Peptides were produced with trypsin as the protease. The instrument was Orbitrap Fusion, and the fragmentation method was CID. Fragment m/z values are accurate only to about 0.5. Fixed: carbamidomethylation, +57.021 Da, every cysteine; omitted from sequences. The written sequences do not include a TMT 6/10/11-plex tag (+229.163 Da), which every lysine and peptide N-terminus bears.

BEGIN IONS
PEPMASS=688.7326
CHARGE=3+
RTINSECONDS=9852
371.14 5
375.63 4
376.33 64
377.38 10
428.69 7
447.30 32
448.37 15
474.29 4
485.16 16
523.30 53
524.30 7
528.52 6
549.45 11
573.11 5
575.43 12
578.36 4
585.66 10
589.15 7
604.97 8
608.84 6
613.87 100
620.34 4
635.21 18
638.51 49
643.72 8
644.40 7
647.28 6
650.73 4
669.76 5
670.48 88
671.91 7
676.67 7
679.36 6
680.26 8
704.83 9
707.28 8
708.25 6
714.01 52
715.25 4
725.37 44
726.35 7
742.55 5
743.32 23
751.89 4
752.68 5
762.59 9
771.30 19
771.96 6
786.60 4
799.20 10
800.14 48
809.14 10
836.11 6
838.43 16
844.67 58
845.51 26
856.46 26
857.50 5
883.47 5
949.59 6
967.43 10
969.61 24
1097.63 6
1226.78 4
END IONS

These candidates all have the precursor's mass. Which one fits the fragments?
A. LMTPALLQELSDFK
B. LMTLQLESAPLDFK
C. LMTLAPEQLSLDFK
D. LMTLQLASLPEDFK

LMTPALLQELSDFK (A). Matched b and y fragment ions: 15 for A, 6 for B, 10 for C and 5 for D.

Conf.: almost certain
Fragment assignments: 376.33 is y1, 377.38 is y1 13C, 474.29 is b2, 485.16 is b7²⁺, 523.30 is y2, 524.30 is y2 13C, 549.45 is b8²⁺, 575.43 is b3, 613.87 is b9²⁺, 620.34 is y3-H2O, 638.51 is y3, 644.40 is a4, 670.48 is b10²⁺, 704.83 is b11-H2O²⁺, 707.28 is y4-H2O, 714.01 is b11²⁺, 725.37 is y4, 726.35 is y4 13C, 743.32 is b5, 762.59 is b12-H2O²⁺, 771.30 is b12²⁺, 838.43 is y5, 844.67 is b13²⁺, 856.46 is b6, 857.50 is b6 13C, 949.59 is y6-H2O, 967.43 is y6, 969.61 is b7, 1097.63 is b8, 1226.78 is b9